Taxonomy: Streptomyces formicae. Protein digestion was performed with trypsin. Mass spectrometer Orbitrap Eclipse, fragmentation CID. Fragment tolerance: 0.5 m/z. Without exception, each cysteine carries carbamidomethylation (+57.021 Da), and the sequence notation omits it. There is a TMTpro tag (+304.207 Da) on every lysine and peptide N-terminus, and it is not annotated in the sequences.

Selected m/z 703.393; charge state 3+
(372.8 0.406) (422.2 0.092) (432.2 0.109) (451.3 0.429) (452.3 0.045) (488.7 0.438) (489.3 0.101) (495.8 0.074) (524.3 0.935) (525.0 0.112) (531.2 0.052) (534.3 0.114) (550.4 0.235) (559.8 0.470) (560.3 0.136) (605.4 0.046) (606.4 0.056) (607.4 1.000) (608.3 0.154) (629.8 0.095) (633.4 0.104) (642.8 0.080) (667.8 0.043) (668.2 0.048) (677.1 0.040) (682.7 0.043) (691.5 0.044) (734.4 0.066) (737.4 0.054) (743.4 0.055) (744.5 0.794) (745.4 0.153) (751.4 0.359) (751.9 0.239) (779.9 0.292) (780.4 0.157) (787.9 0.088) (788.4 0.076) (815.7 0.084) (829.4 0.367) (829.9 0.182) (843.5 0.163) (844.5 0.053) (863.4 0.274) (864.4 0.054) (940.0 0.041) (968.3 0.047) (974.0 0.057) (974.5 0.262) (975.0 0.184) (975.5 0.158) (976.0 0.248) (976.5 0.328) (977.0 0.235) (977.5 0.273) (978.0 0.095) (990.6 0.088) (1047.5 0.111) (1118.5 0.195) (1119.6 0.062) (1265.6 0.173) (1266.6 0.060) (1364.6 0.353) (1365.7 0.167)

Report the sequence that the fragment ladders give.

Charge 3+ and m/z 703.393 put the neutral mass of the precursor at 2107.157 Da.

From a start of water plus a proton (19.018), the y ions read from the C-terminal end:
y1 451.3: +432.3 = K(+304.21)
y2 550.4: +99.1 = V
y3 607.4: +57.0 = G
y4 744.5: +137.1 = H
y5 843.5: +99.0 = V
y6 990.6: +147.1 = F
End of the y ladder to MH+: 1117.6 = a gap that this step does not resolve

b series from the N-terminal end, starting value H+ (1.007):
b2 534.3: +533.3 = a gap that may be D + N, or Q + T, after taking off the terminal +304.21 (this step gives no order)
b3 605.4: +71.1 = A
b4 734.4: +129.0 = E
b5 863.4: +129.0 = E
b6 976.5: +113.1 = L/I
b7 1047.5: +71.0 = A
b8 1118.5: +71.0 = A
b9 1265.6: +147.1 = F
b10 1364.6: +99.0 = V

From these steps alone: <gap 533.3>AEELAAFVHGVK. L = Leu or Ile.

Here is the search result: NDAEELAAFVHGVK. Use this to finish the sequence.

The gap of 533.3 is (tmtpro)-ND, calculated 533.277.
Total: 2107.156 Da calculated, 2107.157 Da from the precursor.

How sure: high, 99%
Fragment matches: 372.8 y4(2+), 422.2 y5(2+), 432.2 b5(2+), 451.3 y1, 452.3 y1+i, 488.7 b6(2+), 495.8 y6(2+), 524.3 b7(2+), 531.2 y7(2+), 534.3 b2, 550.4 y2, 559.8 b8(2+), 605.4 b3, 607.4 y3, 608.3 y3+i, 633.4 b9(2+), 682.7 b10(2+), 734.4 b4, 744.5 y4, 745.4 y4+i, 751.4 b11(2+), 779.9 b12(2+), 787.9 y12(2+), 829.4 b13(2+), 843.5 y5, 844.5 y5+i, 863.4 b5, 864.4 b5+i, 976.5 b6, 990.6 y6, 1047.5 b7, 1118.5 b8, 1119.6 b8+i, 1265.6 b9, 1266.6 b9+i, 1364.6 b10, 1365.7 b10+i